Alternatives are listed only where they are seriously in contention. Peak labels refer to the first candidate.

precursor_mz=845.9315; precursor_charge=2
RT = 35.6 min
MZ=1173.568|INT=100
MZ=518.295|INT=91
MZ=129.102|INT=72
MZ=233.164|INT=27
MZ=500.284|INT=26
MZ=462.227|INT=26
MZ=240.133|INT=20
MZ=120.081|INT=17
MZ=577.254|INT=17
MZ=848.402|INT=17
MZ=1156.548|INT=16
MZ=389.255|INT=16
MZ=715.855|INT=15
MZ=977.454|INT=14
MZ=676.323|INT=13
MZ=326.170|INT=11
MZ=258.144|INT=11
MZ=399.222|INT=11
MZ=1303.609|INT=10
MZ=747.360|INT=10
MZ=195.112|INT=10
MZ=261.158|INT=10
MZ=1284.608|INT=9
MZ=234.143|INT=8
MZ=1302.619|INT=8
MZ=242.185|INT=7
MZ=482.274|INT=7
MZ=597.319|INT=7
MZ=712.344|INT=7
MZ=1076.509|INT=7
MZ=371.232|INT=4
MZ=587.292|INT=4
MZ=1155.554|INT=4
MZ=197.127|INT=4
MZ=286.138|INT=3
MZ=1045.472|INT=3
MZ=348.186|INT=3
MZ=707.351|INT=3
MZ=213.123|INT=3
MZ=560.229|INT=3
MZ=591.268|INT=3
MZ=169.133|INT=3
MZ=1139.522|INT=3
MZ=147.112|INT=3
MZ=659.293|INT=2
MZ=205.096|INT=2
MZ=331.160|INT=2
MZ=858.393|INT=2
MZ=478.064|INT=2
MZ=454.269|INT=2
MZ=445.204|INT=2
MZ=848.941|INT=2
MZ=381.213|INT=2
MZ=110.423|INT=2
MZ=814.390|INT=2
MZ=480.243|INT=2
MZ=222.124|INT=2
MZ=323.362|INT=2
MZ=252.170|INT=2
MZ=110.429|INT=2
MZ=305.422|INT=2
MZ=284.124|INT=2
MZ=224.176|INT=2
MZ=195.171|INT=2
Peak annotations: 120.081 imm(F); 129.102 y1-H2O; 147.112 y1; 169.133 int PV-CO; 197.127 int PV; 233.164 a2; 234.143 y2; 240.133 int KE-H2O; 242.185 int LK; 258.144 int KE; 261.158 b2; 286.138 int AVD; 326.170 int EPV; 331.160 y3-NH3; 348.186 y3; 389.255 b3; 445.204 y4-NH3; 462.227 y4; 500.284 b4-H2O; 518.295 b4; 560.229 y5-NH3; 577.254 y5; 587.292 y11²⁺; 597.319 int PVETAV; 659.293 y6-NH3; 676.323 y6; 715.855 y13²⁺; 747.360 y7; 848.402 y8; 977.454 y9; 1076.509 y10; 1155.554 y11-H2O; 1156.548 y11-NH3; 1173.568 y11; 1284.608 y12-H2O; 1302.619 y12
Peptide: FLKEPVETAVDNNSK
Confidence: 99%
Mods: none; Formula: C74H119N19O26; Calculated monoisotopic mass: 1689.8574 Da; Error: -5.3 ppm; Matched intensity: 86%; Bond coverage: 13 of 14; Source protein: Anamorsin (CIAPIN1, Q6FI81); Protein positions: 94-108; Neutral mass: 1689.848 Da

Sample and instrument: Material from Homo sapiens was analysed. The method of fragmentation was HCD.